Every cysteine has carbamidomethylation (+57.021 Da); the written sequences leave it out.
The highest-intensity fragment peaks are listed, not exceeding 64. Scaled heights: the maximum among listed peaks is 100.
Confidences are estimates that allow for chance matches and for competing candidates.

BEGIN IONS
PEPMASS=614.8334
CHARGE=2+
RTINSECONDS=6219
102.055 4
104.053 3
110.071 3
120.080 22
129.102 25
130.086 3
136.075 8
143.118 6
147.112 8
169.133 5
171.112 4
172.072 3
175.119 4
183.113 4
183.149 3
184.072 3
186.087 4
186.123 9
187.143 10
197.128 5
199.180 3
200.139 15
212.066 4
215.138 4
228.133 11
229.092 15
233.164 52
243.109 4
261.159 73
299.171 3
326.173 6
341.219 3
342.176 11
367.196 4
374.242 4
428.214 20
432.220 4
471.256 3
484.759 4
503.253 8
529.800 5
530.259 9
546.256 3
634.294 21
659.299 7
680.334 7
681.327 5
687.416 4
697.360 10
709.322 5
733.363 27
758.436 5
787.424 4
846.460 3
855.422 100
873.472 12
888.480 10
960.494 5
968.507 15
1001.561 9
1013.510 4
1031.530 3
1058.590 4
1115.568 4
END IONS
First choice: LFIPVEYGYK
Confidence: firm
Calculated mass: 1227.6540 Da | Share of listed intensity explained: 57% | Cleavages seen: 7 of 9 | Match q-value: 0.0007 | Measured neutral mass: 1227.652 Da
Fragment assignments: y1 147.112 | y3 367.196 | y4 530.259 | y5 659.299 | y7 855.422 | y7²⁺ 428.214 | y8 968.507 | y8²⁺ 484.759 | y9 1115.568 | b2 261.159 | b3 374.242 | y1-H2O 129.102 | y1-NH3 130.086 | a2 233.164 | internal PV-CO 169.133 | internal PV 197.128 | internal PVE 326.173 | internal PVEYG 546.256 | imm. E 102.055 | imm. F 120.080 | imm. Y 136.075
Further peaks fit a co-eluting peptide: NNLLGNALANIVMANGNK [z=3] - b2 229.092 | b3 342.176 | y4 432.220 | y5 503.253 | y6 634.294 | b7 697.360 | y7 733.363 | y9 960.494 | y10 1031.530

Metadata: Proteins were digested with trypsin. The fragmentation method was HCD, and the measurements were made on Orbitrap Exploris 480.